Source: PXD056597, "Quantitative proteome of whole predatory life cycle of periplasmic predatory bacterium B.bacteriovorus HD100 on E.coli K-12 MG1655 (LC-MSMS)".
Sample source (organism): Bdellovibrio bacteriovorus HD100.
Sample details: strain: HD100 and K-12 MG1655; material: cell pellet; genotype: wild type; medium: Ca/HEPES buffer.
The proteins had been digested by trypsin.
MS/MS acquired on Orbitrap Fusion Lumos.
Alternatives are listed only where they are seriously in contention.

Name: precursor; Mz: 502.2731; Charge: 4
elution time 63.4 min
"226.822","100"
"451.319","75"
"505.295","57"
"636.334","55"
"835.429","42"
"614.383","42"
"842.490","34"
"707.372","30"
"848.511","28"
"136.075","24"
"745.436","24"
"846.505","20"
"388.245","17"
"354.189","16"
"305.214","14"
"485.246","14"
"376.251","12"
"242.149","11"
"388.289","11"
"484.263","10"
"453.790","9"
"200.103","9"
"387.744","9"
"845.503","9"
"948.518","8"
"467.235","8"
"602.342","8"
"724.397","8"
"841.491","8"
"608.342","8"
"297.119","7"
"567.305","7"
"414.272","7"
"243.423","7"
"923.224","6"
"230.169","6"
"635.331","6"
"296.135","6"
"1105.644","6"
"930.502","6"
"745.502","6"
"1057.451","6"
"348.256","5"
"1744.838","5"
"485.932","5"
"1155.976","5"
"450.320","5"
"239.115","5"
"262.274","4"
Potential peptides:
1) [TMTpro]-AEMAQIQGQMYK[TMTpro] (tentative)
2) [TMTpro]-AEMAQLQGQMYK[TMTpro] (tentative)
Neutral mass: 2005.063 Da
Annotation (top candidate): imm(Y) at 136.075; internal AQ at 200.103; internal QI at 242.149; whole tag at 305.214; a1 at 348.256; b1 at 376.251; y1 at 451.319; b2 at 505.295; a3 at 608.342; y2 at 614.383; b3 at 636.334; b4 at 707.372; b5 at 835.429; y5 at 930.502; b6 at 948.518